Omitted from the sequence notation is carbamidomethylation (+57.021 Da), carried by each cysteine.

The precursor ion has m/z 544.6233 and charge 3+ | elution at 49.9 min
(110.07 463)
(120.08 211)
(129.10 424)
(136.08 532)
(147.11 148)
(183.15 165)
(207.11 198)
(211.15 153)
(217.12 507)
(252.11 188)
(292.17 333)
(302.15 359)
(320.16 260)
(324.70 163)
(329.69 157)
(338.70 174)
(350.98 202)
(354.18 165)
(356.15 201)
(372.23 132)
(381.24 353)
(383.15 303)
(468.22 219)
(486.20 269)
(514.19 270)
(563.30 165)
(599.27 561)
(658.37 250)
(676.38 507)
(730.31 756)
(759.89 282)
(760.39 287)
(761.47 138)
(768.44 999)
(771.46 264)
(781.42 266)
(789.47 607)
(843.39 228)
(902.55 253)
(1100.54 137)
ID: LPLAHGSLLMMNHPT (prob. 0.99)
Modifications: none | Molecular formula: C72H118N20O19S2 | Monoisotopic mass: 1630.8324 Da | Precursor mass error: +9.6 ppm | Intensity explained: 59% | Bond coverage: 10 of 14 | Protein match: DNA oxidative demethylase ALKBH2 (ALKBH2, Q6NS38) | Taxon: Homo sapiens | Precursor neutral mass: 1630.848 Da | Stretches of unproven order: L3-H5, G6-S7, P14-T15
Peak assignments: 110.07 = H immonium | 183.15 = a2 | 211.15 = b2 | 217.12 = y2 | 252.11 = internal NH | 329.69 = b7-H2O++ | 338.70 = b7++ | 354.18 = y3 | 383.15 = internal MNH | 468.22 = y4 | 514.19 = internal MMNH | 563.30 = internal PLAHGS | 599.27 = y5 | 658.37 = b7-H2O | 676.38 = b7 | 730.31 = y6 | 759.89 = y14++ | 760.39 = y14++ M+1 | 761.47 = a8 | 771.46 = b8-H2O | 789.47 = b8 | 843.39 = y7 | 902.55 = b9 | 1100.54 = y10

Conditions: Taxonomy: Homo sapiens. Which fragmentation method? HCD.